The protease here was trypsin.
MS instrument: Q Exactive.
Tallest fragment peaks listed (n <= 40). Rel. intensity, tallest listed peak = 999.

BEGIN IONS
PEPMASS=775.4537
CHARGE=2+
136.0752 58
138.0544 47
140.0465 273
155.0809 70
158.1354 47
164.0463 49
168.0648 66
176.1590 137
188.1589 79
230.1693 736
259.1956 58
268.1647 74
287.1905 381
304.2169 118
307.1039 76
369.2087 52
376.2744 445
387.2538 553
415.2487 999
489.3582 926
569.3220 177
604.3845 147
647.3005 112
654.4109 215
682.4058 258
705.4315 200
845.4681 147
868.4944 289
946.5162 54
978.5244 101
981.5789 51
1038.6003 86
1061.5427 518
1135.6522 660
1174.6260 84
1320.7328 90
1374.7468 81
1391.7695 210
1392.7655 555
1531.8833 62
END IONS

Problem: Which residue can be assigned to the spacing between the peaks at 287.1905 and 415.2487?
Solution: The two peaks differ by 128.0582; this matches glutamine (Q), residue mass 128.0586.

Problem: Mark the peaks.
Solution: 136.0752 is immonium Y; 155.0809 is int PG; 230.1693 is tag ion; 259.1956 is a1; 268.1647 is int PGI; 287.1905 is b1; 376.2744 is y1; 387.2538 is a2; 415.2487 is b2; 489.3582 is y2; 569.3220 is b4; 604.3845 is y3; 647.3005 is int PGIYTD; 654.4109 is a5; 682.4058 is b5; 705.4315 is y4; 845.4681 is b6; 868.4944 is y5; 946.5162 is b7; 981.5789 is y6; 1038.6003 is y7; 1061.5427 is b8; 1135.6522 is y8; 1174.6260 is b9

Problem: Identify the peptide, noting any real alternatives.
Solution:
* [+229.1629]-GQPGIYTDIK[+229.1629], probability 99%